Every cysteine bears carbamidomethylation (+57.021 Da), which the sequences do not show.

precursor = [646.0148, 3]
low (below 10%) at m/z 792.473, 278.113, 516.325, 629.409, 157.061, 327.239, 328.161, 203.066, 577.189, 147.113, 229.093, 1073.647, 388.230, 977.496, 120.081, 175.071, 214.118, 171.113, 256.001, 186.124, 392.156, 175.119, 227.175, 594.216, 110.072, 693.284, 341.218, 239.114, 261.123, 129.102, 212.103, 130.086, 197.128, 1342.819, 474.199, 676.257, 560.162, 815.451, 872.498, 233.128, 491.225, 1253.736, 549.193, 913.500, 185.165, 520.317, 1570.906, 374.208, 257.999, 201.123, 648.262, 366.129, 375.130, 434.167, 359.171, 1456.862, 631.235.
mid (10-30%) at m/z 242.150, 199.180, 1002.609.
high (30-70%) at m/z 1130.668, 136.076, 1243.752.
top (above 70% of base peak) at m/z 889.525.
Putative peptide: SDYNNVIGALPYLKVNR 0.99
Precursor mass error: +0.6 ppm; Bond coverage: 14 of 16; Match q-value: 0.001; Order not shown by the fragments: S1-D2, V15-N16
Fragment assignments: 136.076 = Y immonium, 171.113 = int(IG), 175.071 = a2, 175.119 = y1, 186.124 = int(NV-28), 203.066 = b2, 214.118 = int(NV), 229.093 = int(NN), 233.128 = int(PY-28), 242.150 = int(IGA), 261.123 = int(PY), 278.113 = int(YN), 328.161 = int(NNV), 341.218 = int(VIGA), 366.129 = b3, 374.208 = int(LPY), 388.230 = y3, 392.156 = int(YNN), 491.225 = int(YNNV), 516.325 = y4, 577.189 = b5-17, 594.216 = b5, 629.409 = y5, 676.257 = b6-17, 693.284 = b6, 792.473 = y6, 872.498 = y7-17, 889.525 = y7, 1002.609 = y8, 1073.647 = y9, 1130.668 = y10, 1243.752 = y11, 1342.819 = y12, 1456.862 = y13, 1570.906 = y14

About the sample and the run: Sample species: Nicotiana benthamiana. Sample details: material: leaf; extract: streptavidin-enriched biotinylated proteins; treatment: biotin labelling; method: Q Exactive HF, top7; pooled peak list. Digestion protease: trypsin. Fragments with a clear isotope pattern were recalculated as singly charged ions.